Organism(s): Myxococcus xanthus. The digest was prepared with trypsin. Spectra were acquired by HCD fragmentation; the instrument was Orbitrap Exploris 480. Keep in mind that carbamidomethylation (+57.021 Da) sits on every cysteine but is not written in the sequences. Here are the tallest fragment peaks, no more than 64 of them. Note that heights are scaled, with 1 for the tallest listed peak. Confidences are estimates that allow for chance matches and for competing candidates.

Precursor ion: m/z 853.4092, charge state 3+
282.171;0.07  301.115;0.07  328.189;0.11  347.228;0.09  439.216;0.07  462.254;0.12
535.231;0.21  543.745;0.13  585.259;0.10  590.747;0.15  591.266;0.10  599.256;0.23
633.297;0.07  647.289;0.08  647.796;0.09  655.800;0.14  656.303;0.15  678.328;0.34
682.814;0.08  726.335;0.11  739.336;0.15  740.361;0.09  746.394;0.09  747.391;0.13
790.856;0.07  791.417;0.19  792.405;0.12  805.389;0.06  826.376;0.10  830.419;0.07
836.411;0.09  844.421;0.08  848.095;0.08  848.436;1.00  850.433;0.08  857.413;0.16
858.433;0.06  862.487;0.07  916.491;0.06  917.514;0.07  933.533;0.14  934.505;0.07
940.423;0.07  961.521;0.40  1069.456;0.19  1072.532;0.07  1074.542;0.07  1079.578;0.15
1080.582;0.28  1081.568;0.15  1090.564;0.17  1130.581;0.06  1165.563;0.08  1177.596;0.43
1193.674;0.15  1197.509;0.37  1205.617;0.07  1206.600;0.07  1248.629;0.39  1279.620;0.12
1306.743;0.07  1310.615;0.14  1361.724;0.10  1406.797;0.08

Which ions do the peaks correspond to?
  848.436 y(8)
  1177.596 y(11)
  961.521 y(9)
  1248.629 y(12)
  1197.509 b(10)
  678.328 y(6)
  599.256 b(10)²⁺
  535.231 b(9)²⁺
  791.417 y(7)
  1069.456 b(9)
  1090.564 y(10)
  656.303 b(11)²⁺ 13C
  590.747 b(10)-NH3²⁺
  739.336 b(6)
  1310.615 b(11)
  655.800 b(11)²⁺
  1279.620 prec²⁺
  462.254 y(4)
  726.335 b(13)-NH3²⁺
  826.376 b(7)
  1361.724 y(13)
  347.228 y(3)
  647.796 b(11)-NH3²⁺ 13C
  647.289 b(11)-NH3²⁺
  682.814 b(12)-NH3²⁺
  439.216 b(4)
  790.856 b(14)-NH3²⁺
  940.423 b(8)
  830.419 y(8)-H2O
  858.433 y(16)-NH3²⁺

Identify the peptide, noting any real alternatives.
GMLHNWSNEQIASELGLSEDTVK (prob. 0.99)

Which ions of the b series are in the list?
b4, b6, b7, b8, b9, b10 and b11.

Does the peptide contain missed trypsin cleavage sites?
Zero.

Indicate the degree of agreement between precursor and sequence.
Error -2.4 ppm vs. calculated m/z 853.4112.

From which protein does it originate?
Helix-turn-helix transcriptional regulator (HNV28_10590, A0A7Y4IGL3), residues 320 to 342.